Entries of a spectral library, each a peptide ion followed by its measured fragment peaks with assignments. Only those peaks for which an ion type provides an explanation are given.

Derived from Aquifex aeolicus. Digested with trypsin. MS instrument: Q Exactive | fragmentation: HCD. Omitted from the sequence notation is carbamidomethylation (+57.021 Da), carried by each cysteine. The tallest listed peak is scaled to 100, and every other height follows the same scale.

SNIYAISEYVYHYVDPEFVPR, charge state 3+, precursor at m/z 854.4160
174.087	5	a2
185.055	9	b2-NH3
202.082	100	b2
235.107	5	int. YA
249.159	6	int. IY-CO
272.172	9	y2
277.154	5	int. IY
287.170	7	a3
301.129	5	int. YH
315.165	31	b3
348.191	6	int. IYA
380.144	7	int. SEY
479.214	5	int. SEYV
518.308	8	y4
532.239	7	b5-NH3
549.266	9	b5
629.813	9	y10^2+
711.344	5	y11^2+
744.402	96	y6
842.411	7	y13^2+
859.429	12	y7
950.447	22	y15^2+
958.497	14	y8
1006.990	16	y16^2+
1042.508	23	y17^2+
1121.560	26	y9
1124.039	23	y18^2+
1258.619	23	y10
1421.683	20	y11
1520.750	6	y12
Estimated confidence: almost certain, 99%